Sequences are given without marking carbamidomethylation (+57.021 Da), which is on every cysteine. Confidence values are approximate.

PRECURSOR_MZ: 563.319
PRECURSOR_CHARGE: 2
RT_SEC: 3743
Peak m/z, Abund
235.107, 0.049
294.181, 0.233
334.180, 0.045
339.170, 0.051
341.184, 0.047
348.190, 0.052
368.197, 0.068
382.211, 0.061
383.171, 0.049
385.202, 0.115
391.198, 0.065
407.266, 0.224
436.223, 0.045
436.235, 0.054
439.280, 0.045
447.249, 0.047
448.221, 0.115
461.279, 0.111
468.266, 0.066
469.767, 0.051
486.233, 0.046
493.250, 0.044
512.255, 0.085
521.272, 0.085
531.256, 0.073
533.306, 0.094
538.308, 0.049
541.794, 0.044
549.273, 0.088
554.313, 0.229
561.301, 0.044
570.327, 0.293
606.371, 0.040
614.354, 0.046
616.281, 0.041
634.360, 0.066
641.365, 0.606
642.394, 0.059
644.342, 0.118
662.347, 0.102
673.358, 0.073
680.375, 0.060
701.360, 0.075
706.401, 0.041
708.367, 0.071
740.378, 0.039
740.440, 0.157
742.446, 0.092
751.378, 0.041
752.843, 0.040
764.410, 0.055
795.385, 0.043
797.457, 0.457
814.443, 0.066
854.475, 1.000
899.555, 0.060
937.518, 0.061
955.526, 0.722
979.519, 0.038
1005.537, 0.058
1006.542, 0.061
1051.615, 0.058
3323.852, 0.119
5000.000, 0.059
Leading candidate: GLTGGVAYLFK
Match probability: 0.99
Elemental formula: C54H84N12O14
Theoretical neutral mass: 1124.6230 Da
Intensity explained: 59%
Precursor neutral mass: 1124.623 Da
Order not shown by the fragments: G1-L2
Fragment ions: {"internal-AY": 235.11, "y(2)": 294.18, "internal-AYL": 348.19, "b(5)-H2O": 368.20, "internal-GVAY": 391.20, "y(3)": 407.27, "p-H2O++": 554.31, "y(4)": 570.33, "y(5)": 641.37, "b(8)-H2O": 701.36, "y(6)": 740.44, "y(7)": 797.46, "b(9)-H2O": 814.44, "y(8)": 854.48, "y(9)-H2O": 937.52, "y(9)": 955.53, "b(10)": 979.52}

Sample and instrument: The sample is from Adineta vaga. Conditions of this sample: material: whole animal soluble protein extract. Proteins were cut into peptides with trypsin. Instrument = timsTOF Pro.